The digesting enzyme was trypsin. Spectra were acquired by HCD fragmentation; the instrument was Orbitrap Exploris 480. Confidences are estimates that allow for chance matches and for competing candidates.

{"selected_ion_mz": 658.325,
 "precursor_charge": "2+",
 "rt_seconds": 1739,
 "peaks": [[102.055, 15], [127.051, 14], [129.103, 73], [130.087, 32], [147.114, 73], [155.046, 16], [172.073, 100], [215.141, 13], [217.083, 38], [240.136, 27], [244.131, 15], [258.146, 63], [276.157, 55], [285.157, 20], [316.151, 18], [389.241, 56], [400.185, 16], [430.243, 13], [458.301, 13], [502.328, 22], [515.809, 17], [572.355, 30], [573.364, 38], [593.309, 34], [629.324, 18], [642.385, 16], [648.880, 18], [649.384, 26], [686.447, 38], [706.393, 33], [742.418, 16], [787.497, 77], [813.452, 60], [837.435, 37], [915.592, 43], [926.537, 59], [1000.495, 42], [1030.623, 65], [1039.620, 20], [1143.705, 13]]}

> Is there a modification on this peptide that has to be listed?
None.

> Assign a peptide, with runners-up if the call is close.
SEVYMLYSPAR (99%)

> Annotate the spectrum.
1000.495: y8; 217.083: b2; 837.435: y7; 593.309: y5; 706.393: y6; 316.151: b3; 102.055: imm. E; 430.243: y4
Likely also present: GNLDKTLAILEK (2+, m/z 657.89): 147.114: y1; 172.073: b2; 276.157: y2; 285.157: b3; 389.241: y3; 400.185: b4; 502.328: y4; 573.364: y5; 686.447: y6; 742.418: b7; 787.497: y7; 813.452: b8; 915.592: y8; 926.537: b9; 1030.623: y9; 1039.620: b10; 1143.705: y10